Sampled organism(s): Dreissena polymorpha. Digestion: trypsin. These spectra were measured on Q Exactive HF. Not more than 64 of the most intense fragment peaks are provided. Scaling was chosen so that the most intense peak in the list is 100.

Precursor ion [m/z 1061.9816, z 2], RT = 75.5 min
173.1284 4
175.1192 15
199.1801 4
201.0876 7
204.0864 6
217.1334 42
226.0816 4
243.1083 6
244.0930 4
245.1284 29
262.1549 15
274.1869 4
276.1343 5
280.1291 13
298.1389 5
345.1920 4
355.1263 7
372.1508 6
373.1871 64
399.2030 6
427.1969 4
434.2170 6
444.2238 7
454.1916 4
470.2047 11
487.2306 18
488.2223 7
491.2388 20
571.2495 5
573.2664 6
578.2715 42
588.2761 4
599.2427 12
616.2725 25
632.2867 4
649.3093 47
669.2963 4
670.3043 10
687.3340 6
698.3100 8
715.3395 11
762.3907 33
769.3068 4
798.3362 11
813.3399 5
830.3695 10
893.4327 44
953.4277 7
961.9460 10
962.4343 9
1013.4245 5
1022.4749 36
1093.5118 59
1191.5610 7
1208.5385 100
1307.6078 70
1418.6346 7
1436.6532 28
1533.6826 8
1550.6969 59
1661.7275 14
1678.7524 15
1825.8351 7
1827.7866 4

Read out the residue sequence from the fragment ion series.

Precursor at m/z 1061.9816 and 2+, hence neutral mass 2121.949 Da.

y series | from C-terminus | start H2O + H+ (19.018):
y1 175.1192: +156.1014 = R
y2 274.1869: +99.0677 = V
y3 434.2170: +160.0301 = C(+57.02)
y4 491.2388: +57.0218 = G
y5 578.2715: +87.0327 = S
y6 649.3093: +71.0378 = A
y7 762.3907: +113.0814 = L/I
y8 893.4327: +131.0420 = M
y9 1022.4749: +129.0422 = E
y10 1093.5118: +71.0369 = A
y11 1208.5385: +115.0267 = D
y12 1307.6078: +99.0693 = V
y13 1436.6532: +129.0454 = E
y14 1550.6969: +114.0437 = N
y15 1678.7524: +128.0555 = Q
y16 1825.8351: +147.0827 = F
From the end of the y ladder to the whole peptide (MH+): 297.12 = residues not identified by this step

b ions: N-terminus first, starting mass one proton (1.007):
b2 201.0876: +200.0803 = a gap (could be A + E, in either order)
b3 298.1389: +97.0513 = P
b5 573.2664: +275.1275 = a gap (could be F + Q, or K + M(+15.99), in either order)

These singly charged ions give only part of the sequence: <200.0803>PFQNEVDAEMLASGC(cam)VR. I and L are not distinguished.

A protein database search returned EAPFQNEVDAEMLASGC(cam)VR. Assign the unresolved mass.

The gap of 200.0803 is EA, calculated 200.080.
Calculated mass 2121.946 Da; observed 2121.949 Da.

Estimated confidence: almost certain
Marked peaks: 175.12 (y1 +R), 274.19 (y2 +V), 434.22 (y3 +C(cam)), 491.24 (y4 +G), 578.27 (y5 +S), 649.31 (y6 +A), 762.39 (y7 +L), 893.43 (y8 +M), 1022.47 (y9 +E), 1093.51 (y10 +A), 1208.54 (y11 +D), 1307.61 (y12 +V), 1436.65 (y13 +E), 1550.70 (y14 +N), 1678.75 (y15 +Q), 1825.84 (y16 +F), 961.95 (y17^2+ +P), 201.09 (b2 +EA), 298.14 (b3 +P), 573.27 (b5 +FQ), 632.29 (y6-NH3), 1418.63 (y13-H2O), 1661.73 (y15-NH3), 953.43 (y17-NH3^2+), 280.13 (b3-H2O), 427.20 (b4-H2O), 669.30 (b6-H2O), 798.34 (b7-H2O), 1013.42 (b9-NH3), 217.13 (PF-CO internal), 226.08 (NE-H2O internal), 243.11 (QN internal), 244.09 (NE internal), 245.13 (PF internal), 276.13 (FQ internal), 372.15 (QNE internal), 373.19 (PFQ internal), 444.22 (APFQ internal), 487.23 (PFQN internal), 616.27 (PFQNE internal), 715.34 (PFQNEV internal)